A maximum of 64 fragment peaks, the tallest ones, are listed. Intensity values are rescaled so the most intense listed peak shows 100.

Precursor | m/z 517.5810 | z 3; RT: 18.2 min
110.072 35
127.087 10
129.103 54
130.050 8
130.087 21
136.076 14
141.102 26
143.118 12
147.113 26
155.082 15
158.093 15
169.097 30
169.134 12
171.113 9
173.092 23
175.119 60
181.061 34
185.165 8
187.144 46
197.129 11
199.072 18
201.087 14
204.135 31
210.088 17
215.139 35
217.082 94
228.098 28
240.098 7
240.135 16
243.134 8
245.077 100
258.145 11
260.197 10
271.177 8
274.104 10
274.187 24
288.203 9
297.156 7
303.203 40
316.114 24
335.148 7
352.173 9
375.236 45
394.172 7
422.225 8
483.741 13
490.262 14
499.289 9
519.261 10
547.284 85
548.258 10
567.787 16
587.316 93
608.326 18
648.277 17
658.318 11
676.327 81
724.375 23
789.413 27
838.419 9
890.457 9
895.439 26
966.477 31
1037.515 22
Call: DEATPAAGNHPDSLR - 99%
Mods: none
Theoretical neutral mass: 1549.7121 Da
Matched intensity: 50%
Bond coverage: 13 of 14
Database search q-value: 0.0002
Protein match: Torsin-1A-interacting protein 1 (Tor1aip1, Q921T2)
Residues: 260-274
Neutral mass: 1549.721 Da
Residues whose order the peaks leave open: D1-E2
Marked peaks:
245.077 → b2
217.082 → a2
587.316 → y5
175.119 → y1
375.236 → y3
110.072 → immonium H
966.477 → y9
169.097 → int(PA)
141.102 → int(PA-28)
895.439 → y8
316.114 → b3
173.092 → int(AT)
724.375 → y6
1037.515 → y10
240.135 → int(PAA)
567.787 → y11^2
155.082 → int(AT-18)
158.093 → y1-17
201.087 → int(EA)
490.262 → y4
483.741 → y9^2
519.261 → y10^2
548.258 → int(PAAGNH)
838.419 → y7
288.203 → y2
271.177 → y2-17
297.156 → int(PAAG)

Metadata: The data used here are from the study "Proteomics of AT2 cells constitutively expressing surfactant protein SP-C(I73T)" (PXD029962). The sample is from Mus musculus. Sample conditions: strain: C57BL/6J; material: isolated lung alveolar type 2 cells; genotype: Sftpc I73T knock-in (I73T/CreERT). Digestion: trypsin. The mass spectrometer used was Q Exactive HF, with HCD as the fragmentation method.